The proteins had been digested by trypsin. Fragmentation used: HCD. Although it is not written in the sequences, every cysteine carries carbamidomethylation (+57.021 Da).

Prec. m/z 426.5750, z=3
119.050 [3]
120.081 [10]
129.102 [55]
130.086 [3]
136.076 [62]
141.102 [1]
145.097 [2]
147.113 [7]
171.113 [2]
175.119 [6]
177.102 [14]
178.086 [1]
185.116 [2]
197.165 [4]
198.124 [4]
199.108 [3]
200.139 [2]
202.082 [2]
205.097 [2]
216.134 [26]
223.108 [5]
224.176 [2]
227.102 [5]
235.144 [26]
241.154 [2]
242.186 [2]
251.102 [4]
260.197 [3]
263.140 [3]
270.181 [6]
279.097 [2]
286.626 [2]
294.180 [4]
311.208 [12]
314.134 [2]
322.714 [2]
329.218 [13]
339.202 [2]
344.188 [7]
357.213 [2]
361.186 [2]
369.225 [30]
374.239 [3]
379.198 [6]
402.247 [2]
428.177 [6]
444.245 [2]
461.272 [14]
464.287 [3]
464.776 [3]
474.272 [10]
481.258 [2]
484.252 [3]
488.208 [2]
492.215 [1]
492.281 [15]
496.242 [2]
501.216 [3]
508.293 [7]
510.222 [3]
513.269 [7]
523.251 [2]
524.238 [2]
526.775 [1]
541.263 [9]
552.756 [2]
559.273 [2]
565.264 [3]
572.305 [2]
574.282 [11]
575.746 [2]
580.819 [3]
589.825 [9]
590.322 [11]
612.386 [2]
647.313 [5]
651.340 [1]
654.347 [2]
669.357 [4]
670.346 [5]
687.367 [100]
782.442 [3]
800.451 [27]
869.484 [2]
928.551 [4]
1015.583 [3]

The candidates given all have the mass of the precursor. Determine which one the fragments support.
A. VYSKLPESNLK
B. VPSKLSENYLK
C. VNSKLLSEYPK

A fits best. Matches (b and y ions) = 13 for A, 3 for B and 2 for C.

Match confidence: very high, 99%
Marked peaks: 687.37 y6; 136.08 Y immonium; 129.10 y1-H2O; 800.45 y7; 216.13 internal SK; 235.14 a2; 492.28 internal YSKL; 461.27 y4; 329.22 internal SKL; 311.21 internal SKL-H2O; 590.32 y10^2 13C; 541.26 internal PESNL; 589.83 y10^2; 344.19 y6^2; 147.11 y1; 508.29 y9^2; 428.18 internal PESN; 379.20 internal YSK; 223.11 internal YS-CO; 670.35 y6-NH3; 227.10 internal PE; 251.10 internal YS; 198.12 internal SK-H2O; 669.36 y6-H2O; 928.55 y8; 130.09 y1-NH3; 263.14 b2; 782.44 y7-H2O; 260.20 y2; 199.11 internal PE-CO; 464.78 y8^2; 374.24 y3; 1015.58 y9; 580.82 y10-H2O^2; 202.08 internal SN; 314.13 internal PES; 361.19 internal YSK-H2O; 242.19 y2-H2O; 357.21 y3-NH3; 444.25 y4-NH3; 572.31 y5-H2O